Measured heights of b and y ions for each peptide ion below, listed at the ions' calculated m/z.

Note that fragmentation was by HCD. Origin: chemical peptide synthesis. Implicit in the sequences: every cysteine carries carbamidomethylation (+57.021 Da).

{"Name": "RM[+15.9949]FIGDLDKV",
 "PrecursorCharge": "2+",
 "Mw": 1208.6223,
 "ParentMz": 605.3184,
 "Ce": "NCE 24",
 "mz_array": [118.086,246.181,304.144,361.208,368.676,425.218,451.212,474.292,546.779,564.296,621.318,646.341,736.345,849.429,964.456,1092.551],
 "intensity_array": [13,325,16,82,19,16,23,240,165,213,51,42,433,425,1000,42],
 "label": ["y1","y2","b2","y3","b6(2+)","b7(2+)","b3","y4","b9(2+)","b4","b5","y6","b6","b7","b8","b9"]}

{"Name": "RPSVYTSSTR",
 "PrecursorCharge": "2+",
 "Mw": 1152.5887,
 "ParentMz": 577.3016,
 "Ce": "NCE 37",
 "mz_array": [175.119,254.161,276.167,341.193,352.690,363.199,440.262,450.231,490.246,499.251,551.278,603.325,704.373,714.342,791.405,813.410,878.437,900.442,979.484,997.495],
 "intensity_array": [707,48,80,26,31,53,100,85,24,143,160,180,133,259,174,169,174,295,193,1000],
 "label": ["y1","b2","y2","b3","b6(2+)","y3","b4","y4","b9(2+)","y9(2+)","y5","b5","b6","y6","b7","y7","b8","y8","b9","y9"]}

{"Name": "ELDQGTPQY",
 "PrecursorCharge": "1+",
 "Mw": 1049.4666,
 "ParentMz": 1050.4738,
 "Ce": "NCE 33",
 "mz_array": [182.081,243.134,310.140,358.161,407.193,486.219,508.240,543.241,644.289,869.400],
 "intensity_array": [6,23,124,21,1000,18,51,29,46,6],
 "label": ["y1","b2","y2","b3","y3","b4","y4","b5","b6","b8"]}

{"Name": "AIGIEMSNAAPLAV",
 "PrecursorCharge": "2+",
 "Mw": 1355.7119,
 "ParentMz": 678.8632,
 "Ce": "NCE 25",
 "mz_array": [118.086,189.123,242.150,302.207,399.260,470.297,816.392,887.429,958.466,1168.603],
 "intensity_array": [155,420,91,68,864,91,132,140,1000,120],
 "label": ["y1","y2","b3","y3","y4","y5","b8","b9","b10","b12"]}

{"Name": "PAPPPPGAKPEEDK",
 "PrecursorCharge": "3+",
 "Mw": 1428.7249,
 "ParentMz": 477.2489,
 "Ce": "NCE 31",
 "mz_array": [147.113,169.097,262.140,266.150,309.142,363.203,391.182,485.746,534.272,582.798,617.278,631.325,642.317,666.843,873.431,970.484,1067.537],
 "intensity_array": [323,622,199,59,87,101,58,207,946,1000,339,929,148,90,67,110,215],
 "label": ["y1","b2","y2","b3","y5(2+)","b4","y3","y9(2+)","y10(2+)","y11(2+)","y5","y12(2+)","b13(2+)","y13(2+)","y8","y9","y10"]}

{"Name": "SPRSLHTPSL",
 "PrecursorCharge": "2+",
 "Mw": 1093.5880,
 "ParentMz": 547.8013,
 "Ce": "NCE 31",
 "mz_array": [110.071,185.092,219.134,316.187,339.688,390.212,417.234,428.225,438.738,482.254,541.309,678.368,779.416],
 "intensity_array": [36,286,228,1000,193,303,141,54,62,240,109,402,717],
 "label": ["imm H","b2","y2","y3","b6(2+)","b7(2+)","y4","b4","b8(2+)","b9(2+)","b5","b6","b7"]}

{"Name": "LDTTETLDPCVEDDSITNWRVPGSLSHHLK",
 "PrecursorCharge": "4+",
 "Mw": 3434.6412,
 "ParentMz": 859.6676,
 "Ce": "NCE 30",
 "mz_array": [147.113,229.118,260.197,330.166,397.256,431.214,488.272,560.256,621.347,661.304,708.897,765.918,774.388,816.442,849.752,872.984,888.094,889.415,916.500,959.471,974.013,975.537,1031.527,1096.048,1145.582,1225.598,1274.124],
 "intensity_array": [124,331,70,187,209,81,116,197,63,219,132,189,190,704,1000,179,101,355,308,91,222,205,534,692,473,109,165],
 "label": ["y1","b2","y2","b3","y3","b4","y9(2+)","b5","y5","b6","y12(2+)","y13(2+)","b7","y14(2+)","y22(3+)","y15(2+)","y23(3+)","b8","y16(2+)","y25(3+)","y17(2+)","y9","y18(2+)","y19(2+)","y20(2+)","y21(2+)","y22(2+)"]}

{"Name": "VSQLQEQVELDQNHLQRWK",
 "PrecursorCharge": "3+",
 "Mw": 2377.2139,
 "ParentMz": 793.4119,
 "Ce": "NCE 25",
 "mz_array": [147.113,187.108,428.250,685.352,733.879,847.442,911.963,912.479,975.993,1032.535,1096.564,1140.080],
 "intensity_array": [94,165,232,143,236,275,979,666,1000,816,154,239],
 "label": ["y1","b2","b4","b6","y11(2+)","y13(2+)","y14(2+)","b8","y15(2+)","y16(2+)","y17(2+)","y18(2+)"]}

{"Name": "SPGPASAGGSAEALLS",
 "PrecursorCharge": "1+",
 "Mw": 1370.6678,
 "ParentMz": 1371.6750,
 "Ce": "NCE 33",
 "mz_array": [185.092,242.114,339.166,410.203,497.235,568.273,625.294,682.315,769.348,840.385,969.427,1040.464,1153.548,1187.590,1266.632,1284.643],
 "intensity_array": [254,271,129,1000,255,644,284,524,270,303,623,598,344,99,153,177],
 "label": ["b2","b3","b4","b5","b6","b7","b8","b9","b10","b11","b12","b13","b14","y14","b15","y15"]}

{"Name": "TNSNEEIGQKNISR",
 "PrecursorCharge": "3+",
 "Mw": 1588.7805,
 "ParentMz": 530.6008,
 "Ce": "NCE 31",
 "mz_array": [175.119,216.098,262.151,303.130,375.235,401.730,458.272,489.278,522.793,587.315,617.373,644.336,687.852,744.874,802.453,915.537],
 "intensity_array": [32,228,61,35,29,188,208,104,178,256,86,204,1000,228,190,81],
 "label": ["y1","b2","y2","b3","y3","y7(2+)","y8(2+)","y4","y9(2+)","y10(2+)","y5","y11(2+)","y12(2+)","y13(2+)","y7","y8"]}